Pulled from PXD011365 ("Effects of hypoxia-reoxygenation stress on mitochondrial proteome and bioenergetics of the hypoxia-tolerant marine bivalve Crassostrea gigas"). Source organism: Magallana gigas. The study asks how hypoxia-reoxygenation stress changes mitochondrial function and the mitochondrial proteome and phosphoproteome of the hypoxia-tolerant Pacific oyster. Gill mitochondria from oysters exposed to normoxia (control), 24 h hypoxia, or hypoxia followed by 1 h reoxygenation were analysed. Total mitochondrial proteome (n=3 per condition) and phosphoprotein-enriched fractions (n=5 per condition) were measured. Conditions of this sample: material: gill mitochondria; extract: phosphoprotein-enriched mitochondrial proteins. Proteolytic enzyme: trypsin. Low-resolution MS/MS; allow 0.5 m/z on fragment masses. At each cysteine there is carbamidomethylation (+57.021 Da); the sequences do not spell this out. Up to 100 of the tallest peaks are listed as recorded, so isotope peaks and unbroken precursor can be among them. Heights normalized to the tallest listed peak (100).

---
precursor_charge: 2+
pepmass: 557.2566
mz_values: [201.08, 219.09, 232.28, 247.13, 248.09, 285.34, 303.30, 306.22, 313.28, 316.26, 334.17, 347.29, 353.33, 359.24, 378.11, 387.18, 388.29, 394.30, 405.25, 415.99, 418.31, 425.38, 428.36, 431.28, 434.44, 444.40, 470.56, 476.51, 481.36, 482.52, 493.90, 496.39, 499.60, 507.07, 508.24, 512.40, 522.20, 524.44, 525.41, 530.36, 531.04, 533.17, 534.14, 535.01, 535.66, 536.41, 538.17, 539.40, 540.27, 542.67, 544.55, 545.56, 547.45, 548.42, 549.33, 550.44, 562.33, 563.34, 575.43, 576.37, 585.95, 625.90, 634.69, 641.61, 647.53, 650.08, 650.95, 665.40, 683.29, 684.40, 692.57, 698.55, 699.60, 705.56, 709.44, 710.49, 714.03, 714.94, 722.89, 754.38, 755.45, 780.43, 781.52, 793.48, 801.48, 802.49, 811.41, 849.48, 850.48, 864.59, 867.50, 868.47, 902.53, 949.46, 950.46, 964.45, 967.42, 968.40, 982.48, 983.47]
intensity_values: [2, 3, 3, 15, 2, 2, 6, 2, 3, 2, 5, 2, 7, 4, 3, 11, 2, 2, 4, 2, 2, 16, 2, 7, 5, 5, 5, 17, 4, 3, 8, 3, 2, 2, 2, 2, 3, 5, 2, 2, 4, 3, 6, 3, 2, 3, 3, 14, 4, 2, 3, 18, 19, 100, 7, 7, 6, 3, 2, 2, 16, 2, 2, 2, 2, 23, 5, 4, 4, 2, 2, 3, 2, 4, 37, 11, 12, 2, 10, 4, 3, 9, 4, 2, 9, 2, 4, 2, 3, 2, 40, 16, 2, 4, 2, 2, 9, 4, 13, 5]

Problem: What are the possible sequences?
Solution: MDSAFMQGVK 99%

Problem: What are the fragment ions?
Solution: 219.09 a(2) | 247.13 b(2) | 303.30 y(3) | 334.17 b(3) | 387.18 b(4)-18 | 388.29 b(4)-18 13C | 405.25 b(4) | 425.38 y(8)-18^2 | 431.28 y(4) | 548.42 parent-18^2 | 562.33 y(5) | 683.29 b(6) | 709.44 y(6) | 710.49 y(6) 13C | 780.43 y(7) | 781.52 y(7) 13C | 811.41 b(7) | 867.50 y(8) | 868.47 y(8) 13C | 949.46 b(9)-18 | 967.42 b(9) | 968.40 b(9) 13C | 982.48 y(9) | 983.47 y(9) 13C

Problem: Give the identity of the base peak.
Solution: The peak at m/z 548.42 is parent-18^2: the whole peptide after loss of water.

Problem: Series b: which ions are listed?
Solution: b2, b3, b4, b6, b7 and b9.